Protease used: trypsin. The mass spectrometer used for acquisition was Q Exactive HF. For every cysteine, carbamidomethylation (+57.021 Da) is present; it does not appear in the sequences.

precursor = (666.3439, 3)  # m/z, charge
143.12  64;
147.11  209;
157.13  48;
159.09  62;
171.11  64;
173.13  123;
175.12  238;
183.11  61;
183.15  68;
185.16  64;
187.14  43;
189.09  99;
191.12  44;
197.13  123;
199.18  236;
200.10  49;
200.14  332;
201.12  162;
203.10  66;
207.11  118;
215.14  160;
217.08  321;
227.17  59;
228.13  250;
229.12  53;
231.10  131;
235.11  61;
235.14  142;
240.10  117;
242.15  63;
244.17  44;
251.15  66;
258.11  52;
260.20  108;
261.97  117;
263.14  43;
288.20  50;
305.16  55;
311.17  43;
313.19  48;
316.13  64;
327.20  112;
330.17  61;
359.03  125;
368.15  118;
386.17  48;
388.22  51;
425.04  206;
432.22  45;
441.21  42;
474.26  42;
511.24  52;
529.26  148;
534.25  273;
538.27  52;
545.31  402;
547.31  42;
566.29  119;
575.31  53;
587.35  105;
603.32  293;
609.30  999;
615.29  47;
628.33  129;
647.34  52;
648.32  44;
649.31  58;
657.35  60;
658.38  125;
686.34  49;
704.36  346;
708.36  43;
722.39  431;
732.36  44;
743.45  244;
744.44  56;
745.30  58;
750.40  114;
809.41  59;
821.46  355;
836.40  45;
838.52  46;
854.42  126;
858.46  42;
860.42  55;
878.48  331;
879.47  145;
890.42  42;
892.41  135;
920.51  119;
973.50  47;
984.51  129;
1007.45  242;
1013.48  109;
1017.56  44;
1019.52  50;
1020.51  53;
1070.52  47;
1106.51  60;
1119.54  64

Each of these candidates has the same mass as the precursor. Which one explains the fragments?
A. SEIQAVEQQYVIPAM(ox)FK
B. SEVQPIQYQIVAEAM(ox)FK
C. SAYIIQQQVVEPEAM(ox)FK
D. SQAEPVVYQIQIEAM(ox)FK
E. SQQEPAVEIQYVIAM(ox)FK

It is A, SEIQAVEQQYVIPAM(ox)FK. Count the b and y ions that match: 12 for A, 3 for B, 2 for C, 2 for D and 2 for E.

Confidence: probable, 90%
Ion assignments:
mz,ion
609.30,y(5)
722.39,y(6)
545.31,y(5)-CH4SO
821.46,y(7)
217.08,b(2)
147.11,y(1)
529.26,b(5)
984.51,y(8)
628.33,b(6)
368.15,int EQQ-H2O
1013.48,b(9)
189.09,a(2)
316.13,int PAM(ox)
330.17,b(3)
305.16,y(5)^2
511.24,b(5)-H2O
313.19,int IQA
386.17,int EQQ
441.21,y(3)